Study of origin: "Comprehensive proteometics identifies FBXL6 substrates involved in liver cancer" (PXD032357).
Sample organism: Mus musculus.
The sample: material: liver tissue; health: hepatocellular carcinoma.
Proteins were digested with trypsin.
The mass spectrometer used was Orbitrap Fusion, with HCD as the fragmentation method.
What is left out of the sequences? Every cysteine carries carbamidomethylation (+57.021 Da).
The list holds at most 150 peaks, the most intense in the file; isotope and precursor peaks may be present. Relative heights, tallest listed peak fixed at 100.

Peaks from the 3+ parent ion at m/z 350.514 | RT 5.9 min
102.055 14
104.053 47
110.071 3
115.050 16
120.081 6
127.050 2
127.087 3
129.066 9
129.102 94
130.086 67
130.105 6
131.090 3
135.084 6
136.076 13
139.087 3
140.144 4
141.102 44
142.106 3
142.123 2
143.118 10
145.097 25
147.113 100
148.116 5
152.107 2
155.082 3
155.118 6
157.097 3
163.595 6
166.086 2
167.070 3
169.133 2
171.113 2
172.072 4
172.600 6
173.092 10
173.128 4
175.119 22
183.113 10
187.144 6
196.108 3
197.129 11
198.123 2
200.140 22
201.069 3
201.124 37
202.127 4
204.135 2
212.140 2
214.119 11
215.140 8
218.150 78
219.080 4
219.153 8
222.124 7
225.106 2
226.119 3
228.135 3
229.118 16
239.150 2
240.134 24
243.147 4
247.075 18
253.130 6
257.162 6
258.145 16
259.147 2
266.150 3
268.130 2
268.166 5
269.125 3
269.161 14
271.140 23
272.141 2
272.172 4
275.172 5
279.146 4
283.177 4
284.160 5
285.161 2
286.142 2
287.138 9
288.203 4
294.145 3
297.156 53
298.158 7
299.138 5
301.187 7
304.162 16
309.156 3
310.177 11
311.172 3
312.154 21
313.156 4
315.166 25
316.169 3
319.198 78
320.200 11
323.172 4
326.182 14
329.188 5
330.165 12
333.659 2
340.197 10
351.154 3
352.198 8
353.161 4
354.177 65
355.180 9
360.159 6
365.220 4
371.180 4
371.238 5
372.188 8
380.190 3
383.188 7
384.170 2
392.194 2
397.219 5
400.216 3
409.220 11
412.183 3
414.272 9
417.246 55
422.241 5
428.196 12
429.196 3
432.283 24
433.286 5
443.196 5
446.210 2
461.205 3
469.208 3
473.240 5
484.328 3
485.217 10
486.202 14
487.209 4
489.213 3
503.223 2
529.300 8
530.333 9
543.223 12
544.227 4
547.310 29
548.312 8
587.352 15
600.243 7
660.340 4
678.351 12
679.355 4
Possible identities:
1. EK[GG]MDLTAK (confidence 99%)
Monoisotopic mass: 1048.5223 Da
Matched intensity: 56%
Protein's organism: Mus musculus
Neutral mass: 1048.520 Da
Residues the ladder does not order: E1-K2
Annotation:
ion	m/z
a1	102.055
M immonium	104.053
y1-18	129.102
y1-17	130.086
y1-18 isotope	130.105
y1-17 isotope	131.090
TA-28 internal	145.097
y1	147.113
y1 isotope	148.116
TA-18 internal	155.082
TA internal	173.092
LT-28 internal	187.144
LT-18 internal	197.129
y2-18	200.140
y2-17	201.124
y2-17 isotope	202.127
LT internal	215.140
y2	218.150
MD-28 internal	219.080
y2 isotope	219.153
DL internal	229.118
MD internal	247.075
y3-18	301.187
DLT-18 internal	312.154
DLT-18 internal isotope	313.156
y3	319.198
y3 isotope	320.200
DLT internal	330.165
b2-18	354.177
b2-18 isotope	355.180
MDL internal	360.159
b2	372.188
y4-18	414.272
y4	432.283
y4 isotope	433.286
MDLT internal	461.205
b3-18	485.217
b3-17	486.202
b3-17 isotope	487.209
K[GG]MD internal	489.213
y5-18	529.300
y5	547.310
y5 isotope	548.312
b4-18	600.243
y6-18	660.340
y6	678.351
y6 isotope	679.355
Likely co-fragmented peptide: GGGLIER/2 at m/z 351.20, with b2 115.050, b3 172.072, y1 175.119, y2 304.162, y3 417.246, y4 530.333, y5 587.352